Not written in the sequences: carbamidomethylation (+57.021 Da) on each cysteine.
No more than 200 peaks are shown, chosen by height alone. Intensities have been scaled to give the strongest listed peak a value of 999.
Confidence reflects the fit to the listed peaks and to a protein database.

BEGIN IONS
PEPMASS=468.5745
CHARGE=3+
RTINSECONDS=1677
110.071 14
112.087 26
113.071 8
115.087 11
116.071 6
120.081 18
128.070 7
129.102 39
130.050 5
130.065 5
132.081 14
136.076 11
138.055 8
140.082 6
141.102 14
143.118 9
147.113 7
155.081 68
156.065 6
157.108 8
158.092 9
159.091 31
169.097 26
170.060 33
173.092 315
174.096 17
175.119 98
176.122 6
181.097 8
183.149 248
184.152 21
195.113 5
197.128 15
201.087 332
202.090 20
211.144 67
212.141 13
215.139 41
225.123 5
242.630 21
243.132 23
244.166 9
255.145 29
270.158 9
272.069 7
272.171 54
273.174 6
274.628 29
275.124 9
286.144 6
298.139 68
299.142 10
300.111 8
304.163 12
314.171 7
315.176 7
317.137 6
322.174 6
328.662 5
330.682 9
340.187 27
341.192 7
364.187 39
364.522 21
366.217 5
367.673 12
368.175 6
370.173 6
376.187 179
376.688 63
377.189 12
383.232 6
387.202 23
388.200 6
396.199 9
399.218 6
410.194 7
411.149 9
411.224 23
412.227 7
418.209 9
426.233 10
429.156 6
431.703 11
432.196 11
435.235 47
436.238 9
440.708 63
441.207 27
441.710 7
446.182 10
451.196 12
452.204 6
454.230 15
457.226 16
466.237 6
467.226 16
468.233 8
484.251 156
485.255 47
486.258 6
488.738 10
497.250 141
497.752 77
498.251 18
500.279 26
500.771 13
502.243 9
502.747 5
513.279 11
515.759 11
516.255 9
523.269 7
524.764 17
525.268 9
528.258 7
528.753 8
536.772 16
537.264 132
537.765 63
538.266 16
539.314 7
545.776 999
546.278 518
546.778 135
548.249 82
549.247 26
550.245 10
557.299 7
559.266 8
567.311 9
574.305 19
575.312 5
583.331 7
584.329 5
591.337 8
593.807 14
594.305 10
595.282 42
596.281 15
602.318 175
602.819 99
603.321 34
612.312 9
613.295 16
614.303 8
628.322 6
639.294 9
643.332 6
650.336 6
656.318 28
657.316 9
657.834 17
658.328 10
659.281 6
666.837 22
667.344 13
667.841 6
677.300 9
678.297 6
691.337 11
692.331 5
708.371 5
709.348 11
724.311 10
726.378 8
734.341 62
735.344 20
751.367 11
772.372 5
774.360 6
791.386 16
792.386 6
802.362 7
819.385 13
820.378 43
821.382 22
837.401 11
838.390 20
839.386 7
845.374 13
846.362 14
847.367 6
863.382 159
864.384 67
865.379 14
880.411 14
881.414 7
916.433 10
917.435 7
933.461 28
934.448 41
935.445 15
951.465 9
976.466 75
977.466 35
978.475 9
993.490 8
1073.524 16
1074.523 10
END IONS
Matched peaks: 112.09 = Imm-R-NH3 | 136.08 = Imm-Y | 157.11 = y1-H2O | 158.09 = y1-NH3 | 173.09 = a2 | 174.10 = a2 13C | 175.12 = y1 | 176.12 = y1 13C | 183.15 = int(IP-CO) | 184.15 = int(IP-CO) 13C | 201.09 = b2 | 202.09 = b2 13C | 211.14 = int(IP) | 215.14 = int(EI-CO) | 225.12 = int(EI-H2O) | 243.13 = int(EI) | 255.15 = y2-NH3 | 272.17 = y2 | 273.17 = y2 13C | 314.17 = b3 | 317.14 = int(CR) | 322.17 = int(EIP-H2O) | 340.19 = int(EIP) | 341.19 = int(EIP) 13C | 364.19 = y8^3+ | 364.52 = y8^3+ 13C | 367.67 = y5-NH3^2+ | 368.18 = y5-NH3^2+ 13C | 376.19 = y5^2+ | 376.69 = y5^2+ 13C | 377.19 = y5^2+ 13C2 | 411.22 = b4 | 412.23 = b4 13C | 418.21 = y3-NH3 | 431.70 = y6-H2O^2+ | 432.20 = y6-NH3^2+ | 435.24 = y3 | 436.24 = y3 13C | 440.71 = y6^2+ | 441.21 = y6^2+ 13C | 441.71 = y6^2+ 13C2 | 446.18 = int(ECR) | 488.74 = y7-NH3^2+ | 497.25 = y7^2+ | 497.75 = y7^2+ 13C | 498.25 = y7^2+ 13C2 | 536.77 = y8-H2O^2+ | 537.26 = y8-NH3^2+ | 537.77 = y8-NH3^2+ 13C | 538.27 = y8-NH3^2+ 13C2 | 545.78 = y8^2+ | 546.28 = y8^2+ 13C | 546.78 = y8^2+ 13C2 | 559.27 = int(IECR) | 574.31 = y4-NH3 | 575.31 = y4-NH3 13C | 591.34 = y4 | 593.81 = y9-NH3^2+ | 594.31 = y9-NH3^2+ 13C | 602.32 = y9^2+ | 602.82 = y9^2+ 13C | 603.32 = y9^2+ 13C2 | 656.32 = int(PIECR) | 657.32 = int(PIECR) 13C | 657.83 = y10-H2O^2+ | 666.84 = y10^2+ | 667.34 = y10^2+ 13C | 667.84 = y10^2+ 13C2 | 734.34 = y5-NH3 | 735.34 = y5-NH3 13C | 751.37 = y5 | 819.39 = int(PIECRY) | 863.38 = y6-NH3 | 864.38 = y6-NH3 13C | 880.41 = y6 | 881.41 = y6 13C | 951.47 = b8-H2O | 976.47 = y7-NH3 | 977.47 = y7-NH3 13C | 978.48 = y7-NH3 13C2 | 993.49 = y7 | 1073.52 = y8-NH3 | 1074.52 = y8-NH3 13C
Proposed peptide: AEIPIECRYPR (prob. 0.99)
Modifications: only the fixed ones
Calculated monoisotopic mass: 1402.7027 Da
Precursor mass error: -0.7 ppm
Bonds covered: 10 of 10
Precursor neutral mass: 1402.702 Da
Order taken from the database: none

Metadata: The sample: run type: standard. Which fragmentation method? HCD. These are synthetic peptides, not a digest.